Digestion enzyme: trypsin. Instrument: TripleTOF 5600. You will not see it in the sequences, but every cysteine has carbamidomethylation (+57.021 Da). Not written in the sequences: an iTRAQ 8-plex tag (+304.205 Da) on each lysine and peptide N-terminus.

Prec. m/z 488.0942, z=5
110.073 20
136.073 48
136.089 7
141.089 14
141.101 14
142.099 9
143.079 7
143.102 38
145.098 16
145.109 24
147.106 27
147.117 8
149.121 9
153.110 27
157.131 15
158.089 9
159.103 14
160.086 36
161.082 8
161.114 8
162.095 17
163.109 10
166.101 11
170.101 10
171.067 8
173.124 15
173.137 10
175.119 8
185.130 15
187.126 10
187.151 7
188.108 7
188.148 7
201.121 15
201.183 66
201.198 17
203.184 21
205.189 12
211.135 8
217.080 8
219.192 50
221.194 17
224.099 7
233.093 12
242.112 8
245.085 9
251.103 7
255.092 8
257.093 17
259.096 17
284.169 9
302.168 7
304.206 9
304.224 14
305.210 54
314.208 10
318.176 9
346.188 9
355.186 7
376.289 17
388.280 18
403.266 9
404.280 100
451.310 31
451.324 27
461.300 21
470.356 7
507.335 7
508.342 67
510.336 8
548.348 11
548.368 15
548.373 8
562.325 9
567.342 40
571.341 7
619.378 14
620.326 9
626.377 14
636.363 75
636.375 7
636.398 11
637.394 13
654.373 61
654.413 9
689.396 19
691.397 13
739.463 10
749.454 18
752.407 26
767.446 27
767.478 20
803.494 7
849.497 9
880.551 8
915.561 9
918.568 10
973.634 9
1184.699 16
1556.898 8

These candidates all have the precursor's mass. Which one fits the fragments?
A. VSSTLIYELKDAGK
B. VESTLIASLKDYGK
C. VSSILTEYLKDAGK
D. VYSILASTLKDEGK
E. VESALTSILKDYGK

VYSILASTLKDEGK, candidate D. Matched b and y fragment ions: 3 for A, 3 for B, 3 for C, 11 for D and 4 for E.

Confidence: 99%
Peak assignments: 136.073 [imm. Y], 302.168 [int(STL)], 305.210 [cleaved tag], 314.208 [int(SIL)], 376.289 [a1], 404.280 [b1], 451.324 [y1], 508.342 [y2], 567.342 [b2], 619.378 [y3-H2O], 626.377 [a3], 636.363 [b3-H2O], 637.394 [y3], 654.373 [b3], 739.463 [a4], 749.454 [b4-H2O], 752.407 [y4], 767.446 [b4], 880.551 [b5], 1184.699 [y5], 1556.898 [y9]